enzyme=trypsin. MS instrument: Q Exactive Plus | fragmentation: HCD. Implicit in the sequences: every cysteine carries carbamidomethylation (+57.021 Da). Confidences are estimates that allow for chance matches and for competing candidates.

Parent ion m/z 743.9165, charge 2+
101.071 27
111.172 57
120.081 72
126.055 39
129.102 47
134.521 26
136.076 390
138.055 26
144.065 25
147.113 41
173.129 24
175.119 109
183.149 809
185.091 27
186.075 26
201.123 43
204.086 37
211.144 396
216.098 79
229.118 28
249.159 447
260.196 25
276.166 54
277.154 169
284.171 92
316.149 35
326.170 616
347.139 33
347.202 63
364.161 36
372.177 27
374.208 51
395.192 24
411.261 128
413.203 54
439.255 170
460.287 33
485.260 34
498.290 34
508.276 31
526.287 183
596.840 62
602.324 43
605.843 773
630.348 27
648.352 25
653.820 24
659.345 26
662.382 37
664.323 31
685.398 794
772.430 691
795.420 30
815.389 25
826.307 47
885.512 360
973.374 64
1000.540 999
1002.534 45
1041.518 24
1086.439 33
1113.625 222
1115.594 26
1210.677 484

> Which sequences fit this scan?
YLPIDLSPQLATR
Probability: 99%

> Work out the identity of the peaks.
175.119 → y1 +R
276.166 → y2 +T
347.202 → y3 +A
460.287 → y4 +L
685.398 → y6 +PQ
772.430 → y7 +S
885.512 → y8 +L
1000.540 → y9 +D
1113.625 → y10 +I
1210.677 → y11 +P
605.843 → y11(2+)
662.382 → y12(2+) +L
277.154 → b2 +YL
374.208 → b3 +P
602.324 → b5 +ID
596.840 → y11-H2O(2+)
249.159 → a2
173.129 → internal LS-CO
183.149 → internal LP-CO
185.091 → internal SP
201.123 → internal LS
211.144 → internal LP
229.118 → internal ID
316.149 → internal DLS
326.170 → internal PID
413.203 → internal DLSP
439.255 → internal LPID
526.287 → internal PIDLS
101.071 → imm Q
136.076 → imm Y

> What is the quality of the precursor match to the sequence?
The theoretical value, m/z 743.9168, yields a relative error of -0.5 ppm.

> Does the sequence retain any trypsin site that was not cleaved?
Missed cleavages: none.